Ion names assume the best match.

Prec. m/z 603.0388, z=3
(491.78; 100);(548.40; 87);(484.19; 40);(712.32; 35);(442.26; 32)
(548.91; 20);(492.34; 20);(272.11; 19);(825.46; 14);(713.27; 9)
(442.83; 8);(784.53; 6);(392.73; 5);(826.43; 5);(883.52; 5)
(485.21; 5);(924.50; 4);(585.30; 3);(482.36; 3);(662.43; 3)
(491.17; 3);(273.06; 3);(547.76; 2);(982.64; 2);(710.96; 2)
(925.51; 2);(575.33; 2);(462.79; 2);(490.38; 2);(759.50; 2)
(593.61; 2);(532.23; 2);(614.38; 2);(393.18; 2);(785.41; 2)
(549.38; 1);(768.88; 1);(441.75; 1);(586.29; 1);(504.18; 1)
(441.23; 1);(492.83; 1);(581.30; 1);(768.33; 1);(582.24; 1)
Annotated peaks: 272.11 -> y2, 392.73 -> b5++, 442.26 -> b6++, 484.19 -> y4, 485.21 -> y4 13C, 491.78 -> b7++, 548.40 -> b8++, 662.43 -> b10++, 710.96 -> b11++, 712.32 -> y6, 713.27 -> y6 13C, 784.53 -> b5, 785.41 -> b5 13C, 825.46 -> y7, 826.43 -> y7 13C, 883.52 -> b6, 924.50 -> y8, 925.51 -> y8 13C, 982.64 -> b7
Candidates, best first:
1. [+304.2071]-IPVIGVVLIDPDPR	99%
Modified residues: a TMTpro tag on the N-terminus; Mass error: +0.3 ppm; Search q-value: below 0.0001; Taxon: Streptomyces formicae; Observed mass: 1806.095 Da; Order taken from the database: I1-G5, I9-D10, P13-R14

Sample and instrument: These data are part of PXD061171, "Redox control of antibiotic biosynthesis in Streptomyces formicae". Taxon: Streptomyces formicae. Experimental condition: material: whole-cell biomass; medium: SFM agar; time: 5 days growth. The proteins had been digested by trypsin. The mass spectrometer used was Orbitrap Eclipse, with CID as the fragmentation method. Fragments were measured at unit resolution, so match them within 0.5 m/z.